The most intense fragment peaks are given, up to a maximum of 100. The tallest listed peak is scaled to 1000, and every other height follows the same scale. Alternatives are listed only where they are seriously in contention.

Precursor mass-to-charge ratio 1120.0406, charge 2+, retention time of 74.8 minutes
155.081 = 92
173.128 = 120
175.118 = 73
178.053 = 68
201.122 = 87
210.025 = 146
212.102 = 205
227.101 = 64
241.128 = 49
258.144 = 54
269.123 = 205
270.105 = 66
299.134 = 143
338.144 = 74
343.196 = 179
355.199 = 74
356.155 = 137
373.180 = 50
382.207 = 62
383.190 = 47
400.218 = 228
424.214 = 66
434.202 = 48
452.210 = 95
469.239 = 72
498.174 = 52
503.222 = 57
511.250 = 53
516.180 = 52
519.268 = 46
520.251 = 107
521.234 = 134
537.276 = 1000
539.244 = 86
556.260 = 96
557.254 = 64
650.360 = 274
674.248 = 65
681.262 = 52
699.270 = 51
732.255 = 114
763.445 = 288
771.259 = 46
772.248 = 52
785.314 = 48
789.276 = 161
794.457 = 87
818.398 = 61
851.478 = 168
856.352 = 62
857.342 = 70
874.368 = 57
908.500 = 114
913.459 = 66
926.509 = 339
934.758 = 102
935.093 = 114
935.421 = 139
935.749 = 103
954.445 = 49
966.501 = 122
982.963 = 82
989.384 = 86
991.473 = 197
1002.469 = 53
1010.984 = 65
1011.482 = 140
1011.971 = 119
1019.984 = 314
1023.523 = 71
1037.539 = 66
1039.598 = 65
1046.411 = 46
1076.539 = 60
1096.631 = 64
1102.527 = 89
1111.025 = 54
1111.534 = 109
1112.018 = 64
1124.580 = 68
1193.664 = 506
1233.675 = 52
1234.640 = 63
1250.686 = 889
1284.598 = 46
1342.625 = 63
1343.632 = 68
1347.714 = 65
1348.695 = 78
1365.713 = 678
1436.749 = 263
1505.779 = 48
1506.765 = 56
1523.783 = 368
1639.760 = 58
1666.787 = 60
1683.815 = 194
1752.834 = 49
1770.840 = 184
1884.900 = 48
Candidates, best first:
1) SLGPNSC(+57.02)SAN(+0.98)GPGLYLIHGPNL 99%
Elemental formula: C97H151N27O32S; Precursor error: -3.2 ppm; Source protein: Hemopexin (HPX, P02790); Protein positions: 412-433; Precursor neutral mass: 2238.067 Da; Residues whose order the peaks leave open: S1-L2, P12-G13, P20-L22
Assignments:
- GP internal, 155.081
- a2, 173.128
- b2, 201.122
- PN internal, 212.102
- b3, 258.144
- GPN internal, 269.123
- PNS internal, 299.134
- y3, 343.196
- b4, 355.199
- GPNS internal, 356.155
- y4-H2O, 382.207
- y4-NH3, 383.190
- y4, 400.218
- b5-NH3, 452.210
- b5, 469.239
- y5-NH3, 520.251
- y5, 537.276
- b6-NH3, 539.244
- y6, 650.360
- b7-NH3, 699.270
- y7, 763.445
- b8-H2O, 785.314
- b9-H2O, 856.352
- b9-NH3, 857.342
- b9, 874.368
- y8, 926.509
- y19-NH3 2+, 982.963
- y19 2+, 991.473
- y20-H2O 2+, 1010.984
- y20-H2O 2+ 13C, 1011.482
- y20 2+, 1019.984
- y9, 1039.598
- b11, 1046.411
- precursor-H2O 2+, 1111.025
- precursor-NH3 2+, 1111.534
- y11, 1193.664
- y12, 1250.686
- y13-NH3, 1348.695
- y13, 1365.713
- y14, 1436.749
- y15-H2O, 1505.779
- y15-NH3, 1506.765
- y15, 1523.783
- y16-NH3, 1666.787
- y16, 1683.815
- y17-H2O, 1752.834
- y17, 1770.840
- y18, 1884.900

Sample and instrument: This one is from Homo sapiens. Sample conditions: material: lung tissue; clinical group: adjacent non-malignant lung tissue; method: nanoLC-MS/MS, Q Exactive Plus, data-dependent, label-free. Fragmentation: HCD.